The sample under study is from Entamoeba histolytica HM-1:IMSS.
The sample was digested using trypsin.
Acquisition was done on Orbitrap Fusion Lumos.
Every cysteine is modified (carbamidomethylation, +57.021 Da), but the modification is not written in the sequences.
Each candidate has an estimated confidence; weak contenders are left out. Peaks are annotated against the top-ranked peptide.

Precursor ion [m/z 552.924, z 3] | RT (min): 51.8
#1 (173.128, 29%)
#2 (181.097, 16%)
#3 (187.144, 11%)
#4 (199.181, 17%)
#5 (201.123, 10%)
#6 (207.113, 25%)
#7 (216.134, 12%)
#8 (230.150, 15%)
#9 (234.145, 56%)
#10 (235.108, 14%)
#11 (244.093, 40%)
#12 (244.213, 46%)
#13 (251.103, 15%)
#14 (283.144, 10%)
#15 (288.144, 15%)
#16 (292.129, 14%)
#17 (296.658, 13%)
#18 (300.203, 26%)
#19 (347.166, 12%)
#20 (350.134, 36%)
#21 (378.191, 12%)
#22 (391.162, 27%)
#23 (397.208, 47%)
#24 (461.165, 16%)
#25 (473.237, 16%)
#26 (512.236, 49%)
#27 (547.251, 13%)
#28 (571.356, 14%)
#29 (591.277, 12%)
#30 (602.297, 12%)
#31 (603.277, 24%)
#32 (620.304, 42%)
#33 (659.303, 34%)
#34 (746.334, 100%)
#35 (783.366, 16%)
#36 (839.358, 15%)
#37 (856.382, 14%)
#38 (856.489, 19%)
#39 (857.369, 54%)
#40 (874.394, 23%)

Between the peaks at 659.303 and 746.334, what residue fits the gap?
The spacing of 87.031 matches serine (S), whose residue mass is 87.032.

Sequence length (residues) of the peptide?
Its length is 13 residues.

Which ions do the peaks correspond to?
207.113: int(SF-28) | 216.134: y2-18 | 230.150: b2 | 234.145: y2 | 235.108: int(SF) | 244.093: int(DQ) | 251.103: int(YS) | 292.129: int(YQ) | 350.134: int(SFD) | 391.162: int(DQF) | 397.208: y3 | 473.237: b4 | 512.236: y4 | 547.251: prec-17^3 | 602.297: b5-18 | 603.277: b5-17 | 620.304: b5 | 659.303: y5 | 746.334: y6 | 783.366: b6 | 856.382: y7-18 | 857.369: y7-17 | 874.394: y7

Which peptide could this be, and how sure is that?
TKDQFYQSFDYSK
Certainty: 99%

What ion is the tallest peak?
For m/z 746.334, the assignment is y6: the last 6 residues (SFDYSK), charge 1+.

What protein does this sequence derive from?
Nuclease domain containing protein (EHI_101240, C4M8B5), residues 447 to 459.